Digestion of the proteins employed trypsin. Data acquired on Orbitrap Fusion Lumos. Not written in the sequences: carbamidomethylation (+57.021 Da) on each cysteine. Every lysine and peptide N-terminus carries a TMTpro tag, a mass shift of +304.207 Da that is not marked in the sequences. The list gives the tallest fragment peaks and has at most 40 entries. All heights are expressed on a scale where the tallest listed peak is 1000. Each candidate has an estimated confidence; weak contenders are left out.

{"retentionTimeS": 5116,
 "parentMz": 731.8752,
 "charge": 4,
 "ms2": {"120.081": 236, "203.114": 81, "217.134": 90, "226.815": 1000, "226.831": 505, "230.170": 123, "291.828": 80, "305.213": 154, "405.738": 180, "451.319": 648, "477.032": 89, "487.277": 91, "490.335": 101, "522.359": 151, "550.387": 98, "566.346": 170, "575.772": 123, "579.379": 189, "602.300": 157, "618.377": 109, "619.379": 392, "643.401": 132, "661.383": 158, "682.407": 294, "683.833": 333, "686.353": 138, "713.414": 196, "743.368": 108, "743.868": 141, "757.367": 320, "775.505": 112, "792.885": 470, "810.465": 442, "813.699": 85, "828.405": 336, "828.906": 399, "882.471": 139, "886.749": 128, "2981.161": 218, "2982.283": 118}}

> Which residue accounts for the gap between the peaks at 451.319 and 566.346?
Gap: 115.027 | Match: aspartate (D) | Residue mass: 115.027

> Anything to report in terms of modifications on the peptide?
No, nothing to report.

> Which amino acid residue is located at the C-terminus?
Lysine, written K.

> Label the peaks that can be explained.
y1 at 451.319, y2 at 566.346, y3 at 713.414, y4 at 810.465, y4^2+ at 405.738, b3 at 682.407, b6^2+ at 487.277, b8^2+ at 602.300, b9^2+ at 683.833, b10^2+ at 757.367, b11^2+ at 792.885, b12^2+ at 828.405, imm F at 120.081, intact tag at 305.213, b12^2+ iso1 at 828.906

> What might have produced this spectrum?
#1 TIYPHGDDYFAAMNLTPFDK: 99%